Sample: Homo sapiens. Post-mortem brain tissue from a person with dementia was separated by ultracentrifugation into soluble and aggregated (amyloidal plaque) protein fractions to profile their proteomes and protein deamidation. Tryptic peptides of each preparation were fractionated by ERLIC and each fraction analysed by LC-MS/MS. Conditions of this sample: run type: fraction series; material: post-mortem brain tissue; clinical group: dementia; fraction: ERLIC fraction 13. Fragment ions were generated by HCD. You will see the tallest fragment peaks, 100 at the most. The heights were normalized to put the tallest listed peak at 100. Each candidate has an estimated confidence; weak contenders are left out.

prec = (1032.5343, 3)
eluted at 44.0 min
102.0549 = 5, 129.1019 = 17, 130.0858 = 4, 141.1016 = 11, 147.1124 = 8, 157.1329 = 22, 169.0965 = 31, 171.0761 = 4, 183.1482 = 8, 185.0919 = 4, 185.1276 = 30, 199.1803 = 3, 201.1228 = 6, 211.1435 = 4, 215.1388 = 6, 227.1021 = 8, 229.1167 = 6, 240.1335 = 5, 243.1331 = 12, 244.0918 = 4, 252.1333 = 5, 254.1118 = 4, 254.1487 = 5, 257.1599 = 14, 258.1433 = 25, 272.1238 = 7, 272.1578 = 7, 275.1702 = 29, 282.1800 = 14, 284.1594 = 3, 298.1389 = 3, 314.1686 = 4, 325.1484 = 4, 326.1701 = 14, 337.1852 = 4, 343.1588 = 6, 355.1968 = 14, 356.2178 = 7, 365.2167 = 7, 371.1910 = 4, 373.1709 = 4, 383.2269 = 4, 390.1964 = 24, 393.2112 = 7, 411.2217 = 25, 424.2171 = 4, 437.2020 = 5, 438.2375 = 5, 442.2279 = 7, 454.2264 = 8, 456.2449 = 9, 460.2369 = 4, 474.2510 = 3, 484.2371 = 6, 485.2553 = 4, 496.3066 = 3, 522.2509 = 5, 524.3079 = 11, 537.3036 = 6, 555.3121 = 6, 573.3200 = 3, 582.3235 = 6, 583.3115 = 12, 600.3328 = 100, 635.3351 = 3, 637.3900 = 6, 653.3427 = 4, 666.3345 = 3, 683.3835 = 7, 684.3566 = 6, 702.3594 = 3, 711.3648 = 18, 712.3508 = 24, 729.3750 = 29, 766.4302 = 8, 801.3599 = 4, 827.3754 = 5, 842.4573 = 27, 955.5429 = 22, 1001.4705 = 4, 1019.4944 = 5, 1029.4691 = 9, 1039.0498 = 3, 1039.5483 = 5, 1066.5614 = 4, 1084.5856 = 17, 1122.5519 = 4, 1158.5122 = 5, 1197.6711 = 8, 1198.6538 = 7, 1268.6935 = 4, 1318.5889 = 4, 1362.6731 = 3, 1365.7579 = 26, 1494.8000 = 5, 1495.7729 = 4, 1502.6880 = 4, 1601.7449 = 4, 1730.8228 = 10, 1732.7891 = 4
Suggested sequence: IASTTVETTDPEKEVEPALELLEPIDQK [confident, 99%]
Chemical formula: C135H223N31O51
Bond coverage: 18 of 27
Protein: Rab GDP dissociation inhibitor alpha (GDI1, P31150)
Residues: 352-379
Observed mass: 3094.581 Da
Order taken from the database: I1-A2, T8-D10, P11-V15, P24-I25
Peak labels:
600.3328,y5
169.0965,internal-PA
185.1276,b2
275.1702,y2
729.3750,y6
842.4573,y7
1365.7579,y12
411.2217,internal-EPAL
258.1433,y2-NH3
390.1964,y3
712.3508,y6-NH3
955.5429,y8
157.1329,a2
711.3648,y6-H2O
1084.5856,y9
129.1019,y1-H2O
282.1800,internal-PAL
355.1968,b4-H2O
326.1701,internal-VEP
257.1599,y2-H2O
243.1331,internal-LE
583.3115,y5-NH3
524.3079,internal-PALEL
141.1016,internal-PA-CO
1730.8228,b16
456.2449,b5-H2O
1197.6711,y10
183.1482,internal-PI-CO
227.1021,internal-PE
147.1124,y1
454.2264,internal-PIDQ
356.2178,internal-LEL
683.3835,y12 2+
272.1578,b3
215.1388,internal-LE-CO
555.3121,b6-H2O
484.2371,internal-PEKE
637.3900,internal-PALELL
229.1167,internal-VE
201.1228,internal-TV
684.3566,b7-H2O
582.3235,y5-H2O
1494.8000,y13
102.0549,E immonium
1019.4944,b10
1039.5483,y18 2+ 13C
254.1487,b3-H2O
1001.4705,b10-H2O
211.1435,internal-PI
485.2553,internal-ELLE
1066.5614,y9-H2O
130.0858,y1-NH3
314.1686,internal-ALE
1268.6935,y11
244.0918,internal-DQ
373.1709,y3-NH3
474.2510,b5
1039.0498,y18 2+
702.3594,b7
573.3200,b6
298.1389,internal-EPA